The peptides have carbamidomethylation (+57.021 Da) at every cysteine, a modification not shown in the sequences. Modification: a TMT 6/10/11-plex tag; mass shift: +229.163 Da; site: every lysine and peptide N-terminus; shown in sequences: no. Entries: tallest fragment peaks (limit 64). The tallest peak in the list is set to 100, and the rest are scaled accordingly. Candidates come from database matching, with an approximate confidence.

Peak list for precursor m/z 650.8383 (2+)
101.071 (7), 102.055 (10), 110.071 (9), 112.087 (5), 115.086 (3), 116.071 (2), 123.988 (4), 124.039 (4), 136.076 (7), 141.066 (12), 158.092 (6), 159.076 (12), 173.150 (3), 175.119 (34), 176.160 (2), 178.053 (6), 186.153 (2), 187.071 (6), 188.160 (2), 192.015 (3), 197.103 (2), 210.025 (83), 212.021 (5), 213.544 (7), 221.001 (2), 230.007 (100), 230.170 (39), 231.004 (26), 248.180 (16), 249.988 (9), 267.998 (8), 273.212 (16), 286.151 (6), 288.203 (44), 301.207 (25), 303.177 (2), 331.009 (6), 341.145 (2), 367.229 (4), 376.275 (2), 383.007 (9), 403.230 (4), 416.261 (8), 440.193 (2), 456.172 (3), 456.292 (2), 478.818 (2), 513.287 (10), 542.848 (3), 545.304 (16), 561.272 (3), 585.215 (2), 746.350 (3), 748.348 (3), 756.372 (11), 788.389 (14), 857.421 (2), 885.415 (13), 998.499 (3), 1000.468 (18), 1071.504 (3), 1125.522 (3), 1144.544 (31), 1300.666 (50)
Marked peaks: y1 at 175.12 | y2 at 303.18 | y3 at 416.26 | y4 at 545.30 | y6 at 788.39 | y8 at 1000.47 | b1 at 301.21 | b3 at 513.29 | b5 at 756.37 | b6 at 885.42 | b7 at 998.50 | y1-NH3 at 158.09 | y2-NH3 at 286.15 | a1 at 273.21 | a6 at 857.42 | parent at 1300.67 | int PDQ at 341.15 | int PDQD at 456.17 | int PDQDE at 585.22 | imm. Q at 101.07 | imm. E at 102.06 | imm. R-NH3 at 112.09 | cleaved tag at 230.17
Suggested sequence: APDQDEIQR
Probability: 99%
Precursor error: -0.1 ppm; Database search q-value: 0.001; From protein: Lysosomal protective protein (CTSA, P10619); Position in protein: 29-37; Protein's organism: Homo sapiens; Measured neutral mass: 1299.662 Da; Cleavage: one end was not made by the enzyme

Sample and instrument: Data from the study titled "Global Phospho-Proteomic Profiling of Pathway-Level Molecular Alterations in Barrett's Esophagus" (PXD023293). Origin (species): Homo sapiens. The sample: material: esophageal biopsy; multiplexed: Barrett's esophagus, paired adjacent normal and non-Barrett's control biopsies. Digestion protease: trypsin. Tandem mass spectra were obtained on Q Exactive HF-X. The software merged each recognised isotope cluster into one peak at charge 1.